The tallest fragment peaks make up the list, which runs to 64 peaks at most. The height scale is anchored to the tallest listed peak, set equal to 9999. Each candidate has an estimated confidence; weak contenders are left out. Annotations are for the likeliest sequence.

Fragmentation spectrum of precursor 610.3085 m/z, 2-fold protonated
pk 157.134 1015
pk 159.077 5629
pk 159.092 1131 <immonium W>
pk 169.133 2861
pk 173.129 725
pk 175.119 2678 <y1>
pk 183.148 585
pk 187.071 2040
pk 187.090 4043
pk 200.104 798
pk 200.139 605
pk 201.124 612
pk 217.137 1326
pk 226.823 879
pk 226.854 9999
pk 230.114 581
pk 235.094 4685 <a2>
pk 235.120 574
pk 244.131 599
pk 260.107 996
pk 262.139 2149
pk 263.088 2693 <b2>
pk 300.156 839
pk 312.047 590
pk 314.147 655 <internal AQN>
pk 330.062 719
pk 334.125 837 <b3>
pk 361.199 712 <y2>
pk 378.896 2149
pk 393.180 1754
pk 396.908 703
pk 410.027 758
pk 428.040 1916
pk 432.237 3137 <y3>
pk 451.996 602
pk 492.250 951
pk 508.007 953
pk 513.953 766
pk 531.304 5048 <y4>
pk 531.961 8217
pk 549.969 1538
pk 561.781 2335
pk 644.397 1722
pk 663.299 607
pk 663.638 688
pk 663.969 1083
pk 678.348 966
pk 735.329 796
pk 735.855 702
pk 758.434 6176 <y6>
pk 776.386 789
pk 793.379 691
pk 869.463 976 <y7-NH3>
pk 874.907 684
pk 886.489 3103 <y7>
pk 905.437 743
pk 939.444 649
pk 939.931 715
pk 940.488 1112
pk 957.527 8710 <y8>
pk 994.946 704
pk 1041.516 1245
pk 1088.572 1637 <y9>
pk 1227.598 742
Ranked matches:
* MMAQNIVAWR, secure
Mods: none
Protein's organism: Escherichia coli
Measured neutral mass: 1218.602 Da
Order not fixed by the main ion series: N5-I6

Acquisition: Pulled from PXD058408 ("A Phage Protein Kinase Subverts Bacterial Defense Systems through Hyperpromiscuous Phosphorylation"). The biological source of the sample is Escherichia coli. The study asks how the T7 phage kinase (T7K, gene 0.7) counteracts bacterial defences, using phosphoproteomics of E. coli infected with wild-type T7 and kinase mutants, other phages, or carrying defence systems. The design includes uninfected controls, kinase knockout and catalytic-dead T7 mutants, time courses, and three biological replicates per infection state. Conditions of this sample: material: cells. Digestion of the proteins employed trypsin. Fragment ions were generated by HCD.